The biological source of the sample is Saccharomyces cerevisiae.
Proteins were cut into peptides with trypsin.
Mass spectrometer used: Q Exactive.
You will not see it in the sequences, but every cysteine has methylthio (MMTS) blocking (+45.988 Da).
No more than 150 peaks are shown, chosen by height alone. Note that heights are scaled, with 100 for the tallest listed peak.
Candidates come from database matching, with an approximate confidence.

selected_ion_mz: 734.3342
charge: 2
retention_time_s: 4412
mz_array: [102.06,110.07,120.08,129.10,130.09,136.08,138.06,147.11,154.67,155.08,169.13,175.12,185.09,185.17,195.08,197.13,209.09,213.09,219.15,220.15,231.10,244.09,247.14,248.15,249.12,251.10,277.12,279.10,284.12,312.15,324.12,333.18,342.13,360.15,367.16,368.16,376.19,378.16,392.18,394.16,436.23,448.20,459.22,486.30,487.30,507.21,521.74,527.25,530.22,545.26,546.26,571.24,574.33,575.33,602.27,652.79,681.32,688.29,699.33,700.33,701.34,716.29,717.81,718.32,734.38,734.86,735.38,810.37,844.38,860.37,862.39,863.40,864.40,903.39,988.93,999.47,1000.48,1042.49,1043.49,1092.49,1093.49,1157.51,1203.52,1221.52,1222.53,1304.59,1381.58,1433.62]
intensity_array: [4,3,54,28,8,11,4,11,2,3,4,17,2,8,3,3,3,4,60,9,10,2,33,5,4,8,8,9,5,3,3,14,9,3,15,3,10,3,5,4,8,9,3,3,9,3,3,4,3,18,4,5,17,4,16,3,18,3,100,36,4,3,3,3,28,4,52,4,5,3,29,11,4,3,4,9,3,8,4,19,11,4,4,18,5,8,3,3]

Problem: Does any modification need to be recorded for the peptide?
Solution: Yes, it has deamidation on N10.

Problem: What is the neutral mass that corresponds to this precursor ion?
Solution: Take the m/z, subtract 1.00728, multiply what remains by 2, and you get 1466.654 Da.

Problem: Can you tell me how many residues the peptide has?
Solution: Its length is 13 residues.

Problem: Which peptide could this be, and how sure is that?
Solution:
- VFETEYPGPN(deam)GEK - 0.99

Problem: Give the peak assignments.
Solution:
m/z 102.06: imm(E)
m/z 120.08: imm(F)
m/z 129.10: y1-H2O+
m/z 130.09: y1-NH3+
m/z 136.08: imm(Y)
m/z 147.11: y1+
m/z 155.08: internal-PG
m/z 185.09: internal-PN(deam)-CO
m/z 213.09: internal-PN(deam)
m/z 219.15: a2+
m/z 220.15: a2+ M+1
m/z 231.10: internal-ET
m/z 247.14: b2+
m/z 248.15: b2+ M+1
m/z 249.12: internal-FE-CO
m/z 277.12: internal-FE
m/z 333.18: y3+
m/z 367.16: internal-PGPN(deam)
m/z 376.19: b3+
m/z 378.16: internal-FET
m/z 394.16: internal-TEY
m/z 448.20: y4+
m/z 459.22: b4-H2O+
m/z 527.25: y5-H2O+
m/z 545.26: y5+
m/z 546.26: y5+ M+1
m/z 602.27: y6+
m/z 681.32: y7-H2O+
m/z 699.33: y7+
m/z 700.33: y7+ M+1
m/z 701.34: y7+ M+2
m/z 844.38: y8-H2O+
m/z 862.39: y8+
m/z 863.40: y8+ M+1
m/z 864.40: y8+ M+2
m/z 1092.49: y10+
m/z 1093.49: y10+ M+1
m/z 1203.52: y11-H2O+
m/z 1221.52: y11+
m/z 1222.53: y11+ M+1